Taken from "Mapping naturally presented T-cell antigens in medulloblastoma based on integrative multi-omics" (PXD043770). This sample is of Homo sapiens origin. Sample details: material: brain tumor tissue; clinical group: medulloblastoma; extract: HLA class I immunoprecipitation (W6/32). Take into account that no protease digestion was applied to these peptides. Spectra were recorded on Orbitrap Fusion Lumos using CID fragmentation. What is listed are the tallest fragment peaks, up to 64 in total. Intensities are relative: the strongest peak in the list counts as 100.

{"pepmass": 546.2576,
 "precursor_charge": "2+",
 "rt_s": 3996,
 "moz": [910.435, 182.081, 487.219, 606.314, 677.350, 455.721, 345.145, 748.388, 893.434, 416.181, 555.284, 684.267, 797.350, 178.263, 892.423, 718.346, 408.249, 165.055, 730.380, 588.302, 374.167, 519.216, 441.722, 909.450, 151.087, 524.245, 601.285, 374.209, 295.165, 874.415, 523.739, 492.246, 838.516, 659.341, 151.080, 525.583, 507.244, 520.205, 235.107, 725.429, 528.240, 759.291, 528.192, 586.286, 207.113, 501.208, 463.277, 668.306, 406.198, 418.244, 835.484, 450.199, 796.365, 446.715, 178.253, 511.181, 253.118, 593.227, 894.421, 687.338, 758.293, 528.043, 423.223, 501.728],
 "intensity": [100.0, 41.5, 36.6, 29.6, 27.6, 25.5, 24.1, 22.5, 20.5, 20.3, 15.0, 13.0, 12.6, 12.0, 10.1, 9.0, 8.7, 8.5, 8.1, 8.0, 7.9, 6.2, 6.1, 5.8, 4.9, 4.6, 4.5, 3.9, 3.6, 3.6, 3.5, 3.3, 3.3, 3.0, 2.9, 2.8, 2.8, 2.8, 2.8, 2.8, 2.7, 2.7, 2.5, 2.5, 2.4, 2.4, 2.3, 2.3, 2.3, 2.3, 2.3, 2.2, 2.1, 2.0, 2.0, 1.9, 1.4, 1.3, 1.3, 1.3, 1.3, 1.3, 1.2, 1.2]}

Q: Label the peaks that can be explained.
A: 182.081 -> y1, 295.165 -> y2, 408.249 -> y3, 555.284 -> y4, 718.346 -> y5, 374.167 -> b4, 684.267 -> b6, 797.350 -> b7, 910.435 -> b8, 519.216 -> b5-H2O, 520.205 -> b5-NH3, 892.423 -> b8-H2O, 374.209 -> internal M(ox)LI, 450.199 -> internal TNAY

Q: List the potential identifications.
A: STNAYM(ox)LIY (almost certain, 99%)
Probable second peptide in the scan: YLETVAAYY, 2+, precursor 546.77. Ions: 345.145 -> y2, 406.198 -> b3, 416.181 -> y3, 487.219 -> y4, 507.244 -> b4, 586.286 -> y5, 606.314 -> b5, 677.350 -> b6, 687.338 -> y6, 748.388 -> b7